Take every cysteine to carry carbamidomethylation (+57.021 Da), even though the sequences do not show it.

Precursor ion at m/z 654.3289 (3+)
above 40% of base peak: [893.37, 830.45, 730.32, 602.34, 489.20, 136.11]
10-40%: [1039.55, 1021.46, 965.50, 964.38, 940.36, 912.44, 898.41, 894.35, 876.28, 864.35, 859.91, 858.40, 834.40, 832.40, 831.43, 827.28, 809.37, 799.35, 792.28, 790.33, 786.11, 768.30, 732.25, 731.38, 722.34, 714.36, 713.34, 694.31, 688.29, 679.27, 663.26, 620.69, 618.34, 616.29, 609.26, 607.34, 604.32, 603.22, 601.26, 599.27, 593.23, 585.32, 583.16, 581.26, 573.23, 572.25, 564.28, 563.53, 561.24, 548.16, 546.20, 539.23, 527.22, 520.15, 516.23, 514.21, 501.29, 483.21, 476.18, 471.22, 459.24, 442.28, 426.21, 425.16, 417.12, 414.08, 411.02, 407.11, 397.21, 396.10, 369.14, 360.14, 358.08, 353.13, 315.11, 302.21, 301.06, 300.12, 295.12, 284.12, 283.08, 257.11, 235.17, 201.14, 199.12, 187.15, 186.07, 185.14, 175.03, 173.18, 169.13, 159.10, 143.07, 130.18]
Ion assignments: 175.03 y1, 360.14 y3, 489.20 y4, 602.34 y5, 730.32 y6, 893.37 y7, 964.38 y8, 301.06 b3, 414.08 b4, 471.22 b5, 599.27 b6, 898.41 b9, 616.29 b12²⁺, 713.34 y6-NH3, 283.08 b3-H2O, 396.10 b4-H2O, 136.11 immonium Y, 603.22 y5+i, 731.38 y6+i, 894.35 y7+i, 965.50 y8+i
ID: EGNLGQAIDVAYQIEQGR
Confidence: 99%
Not ruled out: none
Modifications: none
Elemental formula: C83H133N25O30
Precursor error: -0.1 ppm
Matched intensity: 32%
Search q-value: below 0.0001
Protein match: Chromosome segregation ATPase (Tery_0612, Q118L8)
Position in protein: 535-552
Taxon: Trichodesmium erythraeum
Order taken from the database: E1-N3, A7-D9, Q16-G17

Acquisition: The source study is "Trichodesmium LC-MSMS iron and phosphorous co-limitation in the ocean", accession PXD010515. Sample source (organism): Trichodesmium erythraeum IMS101. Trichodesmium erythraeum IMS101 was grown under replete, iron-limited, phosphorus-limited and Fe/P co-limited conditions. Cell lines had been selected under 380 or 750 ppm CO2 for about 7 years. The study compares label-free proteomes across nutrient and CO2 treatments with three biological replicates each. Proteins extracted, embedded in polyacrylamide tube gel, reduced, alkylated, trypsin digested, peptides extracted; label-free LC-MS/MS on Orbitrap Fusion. Sample details: strain: IMS101. The protease used was trypsin. The peptides were measured on Orbitrap Fusion. Expect fragment mass errors of up to 0.5 m/z.